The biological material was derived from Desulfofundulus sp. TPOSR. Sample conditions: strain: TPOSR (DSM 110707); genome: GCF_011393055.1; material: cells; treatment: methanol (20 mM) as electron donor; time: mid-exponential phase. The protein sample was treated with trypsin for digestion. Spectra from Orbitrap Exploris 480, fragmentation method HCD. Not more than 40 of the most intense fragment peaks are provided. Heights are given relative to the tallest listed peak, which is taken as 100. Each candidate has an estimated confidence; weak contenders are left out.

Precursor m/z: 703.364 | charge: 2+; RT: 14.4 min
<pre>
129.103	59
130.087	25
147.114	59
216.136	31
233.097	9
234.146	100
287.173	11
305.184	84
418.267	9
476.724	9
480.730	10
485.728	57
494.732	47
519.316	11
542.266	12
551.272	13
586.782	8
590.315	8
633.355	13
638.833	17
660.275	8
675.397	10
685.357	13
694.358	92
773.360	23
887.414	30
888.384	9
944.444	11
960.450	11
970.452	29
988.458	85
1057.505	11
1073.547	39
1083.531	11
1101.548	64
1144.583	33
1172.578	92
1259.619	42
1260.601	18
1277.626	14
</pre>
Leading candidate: EMNREINTIASK
Reliability: 99%
Modified residues: none; Chemical formula: C57H100N18O21S; Calculated monoisotopic mass: 1404.7031 Da; Matched intensity: 90%; Backbone bonds with an ion: 8 of 11; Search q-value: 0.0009
Fragment assignments:
<pre>
129.103	59 (y1-H2O+)
130.087	25 (y1-NH3+)
147.114	59 (y1+)
216.136	31 (y2-H2O+)
233.097	9 (a2+)
234.146	100 (y2+)
287.173	11 (y3-H2O+)
305.184	84 (y3+)
418.267	9 (y4+)
476.724	9 (?)
480.730	10 (?)
485.728	57 (b8-H2O++)
494.732	47 (b8++)
519.316	11 (y5+)
542.266	12 (b9-H2O++)
551.272	13 (b9++)
586.782	8 (b10++)
590.315	8 (?)
633.355	13 (y6+)
638.833	17 (y11++)
660.275	8 (b5+)
675.397	10 (?)
685.357	13 (?)
694.358	92 (precursor-H2O++)
773.360	23 (b6+)
887.414	30 (b7+)
888.384	9 (?)
944.444	11 (?)
960.450	11 (?)
970.452	29 (b8-H2O+)
988.458	85 (b8+)
1057.505	11 (?)
1073.547	39 (a9+)
1083.531	11 (b9-H2O+)
1101.548	64 (b9+)
1144.583	33 (a10+)
1172.578	92 (b10+)
1259.619	42 (b11+)
1260.601	18 (?)
1277.626	14 (?)
</pre>